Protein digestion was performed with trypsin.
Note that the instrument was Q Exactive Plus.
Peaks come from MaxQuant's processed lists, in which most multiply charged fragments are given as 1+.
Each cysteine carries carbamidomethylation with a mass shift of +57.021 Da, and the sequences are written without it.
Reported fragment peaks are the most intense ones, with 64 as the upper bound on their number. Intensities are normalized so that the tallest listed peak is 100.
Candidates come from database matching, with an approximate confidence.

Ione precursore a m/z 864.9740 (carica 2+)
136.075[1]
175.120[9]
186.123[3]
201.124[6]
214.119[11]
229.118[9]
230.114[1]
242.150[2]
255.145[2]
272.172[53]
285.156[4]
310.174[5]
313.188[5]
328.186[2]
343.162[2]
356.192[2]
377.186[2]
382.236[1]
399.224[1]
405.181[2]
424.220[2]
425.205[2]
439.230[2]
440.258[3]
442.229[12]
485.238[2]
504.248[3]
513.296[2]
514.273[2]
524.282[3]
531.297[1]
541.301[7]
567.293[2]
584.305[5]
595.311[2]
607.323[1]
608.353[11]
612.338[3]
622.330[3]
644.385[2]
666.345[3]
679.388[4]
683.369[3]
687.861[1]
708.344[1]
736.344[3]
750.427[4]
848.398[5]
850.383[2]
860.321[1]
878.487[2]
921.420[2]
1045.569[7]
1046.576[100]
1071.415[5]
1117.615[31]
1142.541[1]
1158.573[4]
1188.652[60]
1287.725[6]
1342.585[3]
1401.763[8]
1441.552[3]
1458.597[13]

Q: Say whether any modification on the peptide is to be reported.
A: No, none.

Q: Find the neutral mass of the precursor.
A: Neutral mass: 1727.933 Da; formula: (m/z − 1.00728) × 2.

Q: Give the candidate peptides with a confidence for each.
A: EVVNVAAPAQAAPAPAPR (confidence 0.99)

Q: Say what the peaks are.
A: y11 = 1046.576; y13 = 1188.652; y2 = 272.172; y12 = 1117.615; b4 = 442.229; int VN = 214.119; y6 = 608.353; b2 = 229.118; y1 = 175.120; y15 = 1401.763; b5 = 541.301; a2 = 201.124; y14 = 1287.725; int VVN = 313.188; b3-H2O = 310.174; y7 = 679.388; y8 = 750.427; int NVA = 285.156; y4 = 440.258; b6 = 612.338; b7 = 683.369; int VN-CO = 186.123; b7-NH3 = 666.345; b3 = 328.186; int PAQAA = 439.230; y9 = 878.487; int NVAA = 356.192; b6-NH3 = 595.311; y2-NH3 = 255.145; b4-H2O = 424.220; b4-NH3 = 425.205; int VAA = 242.150